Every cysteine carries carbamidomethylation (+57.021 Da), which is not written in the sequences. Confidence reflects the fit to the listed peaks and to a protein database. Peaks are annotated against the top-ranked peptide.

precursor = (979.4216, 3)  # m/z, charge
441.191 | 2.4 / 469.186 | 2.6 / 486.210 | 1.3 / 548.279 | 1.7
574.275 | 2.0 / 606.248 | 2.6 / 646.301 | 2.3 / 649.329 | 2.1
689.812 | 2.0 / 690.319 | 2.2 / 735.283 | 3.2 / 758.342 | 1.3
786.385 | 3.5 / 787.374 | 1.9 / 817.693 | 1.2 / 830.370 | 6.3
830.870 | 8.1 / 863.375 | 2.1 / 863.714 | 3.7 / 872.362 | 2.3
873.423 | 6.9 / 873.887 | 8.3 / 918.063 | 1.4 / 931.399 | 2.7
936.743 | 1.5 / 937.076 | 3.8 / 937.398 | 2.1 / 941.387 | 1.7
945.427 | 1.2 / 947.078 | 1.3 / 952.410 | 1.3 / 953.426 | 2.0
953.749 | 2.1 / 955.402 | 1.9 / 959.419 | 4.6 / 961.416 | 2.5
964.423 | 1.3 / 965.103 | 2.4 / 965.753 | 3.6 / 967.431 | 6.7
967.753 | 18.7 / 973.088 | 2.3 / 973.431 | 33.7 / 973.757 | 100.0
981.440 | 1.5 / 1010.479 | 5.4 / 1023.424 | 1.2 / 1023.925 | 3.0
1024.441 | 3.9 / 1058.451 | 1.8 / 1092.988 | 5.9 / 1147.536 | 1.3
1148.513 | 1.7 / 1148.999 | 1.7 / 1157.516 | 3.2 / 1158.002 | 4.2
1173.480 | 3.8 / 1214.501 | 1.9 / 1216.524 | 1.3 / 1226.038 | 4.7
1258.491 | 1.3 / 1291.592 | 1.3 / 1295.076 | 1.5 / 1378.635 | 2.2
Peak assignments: 469.19 = b4-NH3; 486.21 = b4; 548.28 = y5; 574.28 = y10 2+; 606.25 = b5-NH3; 646.30 = y12 2+; 649.33 = y6; 689.81 = y13 2+; 690.32 = y13 2+ isotope; 735.28 = b6-NH3; 758.34 = y14 2+; 786.39 = y7; 830.37 = y16 2+; 830.87 = y16 2+ isotope; 863.38 = y24 3+; 863.71 = y24 3+ isotope; 873.42 = y8; 873.89 = y17 2+; 931.40 = y18 2+; 936.74 = y26 3+; 937.08 = y26 3+ isotope; 955.40 = b18-NH3 2+; 973.43 = parent-H2O 3+; 973.76 = parent-NH3 3+; 1010.48 = y9; 1023.42 = b19-H2O 2+; 1023.93 = b19-NH3 2+; 1024.44 = y20 2+; 1058.45 = b9-NH3; 1092.99 = y21 2+; 1147.54 = y10; 1148.51 = y22-H2O 2+; 1149.00 = y22-NH3 2+; 1157.52 = y22 2+; 1173.48 = b10-NH3; 1226.04 = y23 2+; 1291.59 = y12; 1378.64 = y13
Peptide: QGYHHEHSVDSSGHSGSHHSHTTSQGR [very strong]
Elemental formula: C118H170N46O44
Monoisotopic mass: 2935.2479 Da
Matched intensity: 77%
Cleavages seen: 18 of 26
Protein's organism: Homo sapiens
Neutral mass: 2935.243 Da
Residues the ladder does not order: G2-Y3, S8-V9, S12-G13, G16-S17, T23-R27

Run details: Material from Homo sapiens was analysed. Proteolysis: trypsin. Acquisition was done on Q Exactive HF.